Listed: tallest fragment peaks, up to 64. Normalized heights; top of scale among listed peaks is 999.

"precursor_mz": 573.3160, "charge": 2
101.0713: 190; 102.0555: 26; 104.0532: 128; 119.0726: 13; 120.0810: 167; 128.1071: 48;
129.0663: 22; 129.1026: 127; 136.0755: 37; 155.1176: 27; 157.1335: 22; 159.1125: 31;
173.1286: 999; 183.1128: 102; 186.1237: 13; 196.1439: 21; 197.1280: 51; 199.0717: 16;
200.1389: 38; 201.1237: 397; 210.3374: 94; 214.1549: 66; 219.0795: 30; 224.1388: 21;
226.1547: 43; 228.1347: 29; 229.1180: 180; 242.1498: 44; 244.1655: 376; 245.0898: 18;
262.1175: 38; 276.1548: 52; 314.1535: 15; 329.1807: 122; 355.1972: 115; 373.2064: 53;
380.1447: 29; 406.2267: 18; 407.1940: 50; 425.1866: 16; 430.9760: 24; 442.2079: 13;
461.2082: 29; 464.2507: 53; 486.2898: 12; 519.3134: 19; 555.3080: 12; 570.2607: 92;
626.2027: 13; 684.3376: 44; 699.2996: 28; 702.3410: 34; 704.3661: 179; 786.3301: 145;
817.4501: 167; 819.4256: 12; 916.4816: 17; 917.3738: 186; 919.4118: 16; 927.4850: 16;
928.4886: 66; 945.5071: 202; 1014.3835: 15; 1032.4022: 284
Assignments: 244.17 is y2 | 373.21 is y3 | 486.29 is y4 | 704.37 is y6 | 817.45 is y7 | 945.51 is y8 | 201.12 is b2 | 329.18 is b3 | 129.10 is y1-18 | 226.15 is y2-18 | 355.20 is y3-18 | 555.31 is y5-18 | 927.49 is y8-18 | 928.49 is y8-17 | 464.25 is y8-18^2 | 183.11 is b2-18 | 173.13 is a2 | 200.14 is int. VQ-28 | 214.15 is int. QI-28 | 219.08 is int. MS | 228.13 is int. VQ | 242.15 is int. QI | 461.21 is int. MSIE | 101.07 is Q immonium | 102.06 is E immonium | 104.05 is M immonium
ID: TVQIMSIEPK (prob. 0.99)
Error: +1.1 ppm
Share of listed intensity explained: 65%
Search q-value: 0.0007
Source protein: Penicillin-binding protein 3 (pbpC, P42971)

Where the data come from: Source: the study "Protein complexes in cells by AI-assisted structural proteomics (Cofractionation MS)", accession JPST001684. Species of origin: Bacillus subtilis subsp. subtilis str. 168. Conditions of this sample: strain: 168. Digestion: trypsin. The instrument was Q Exactive.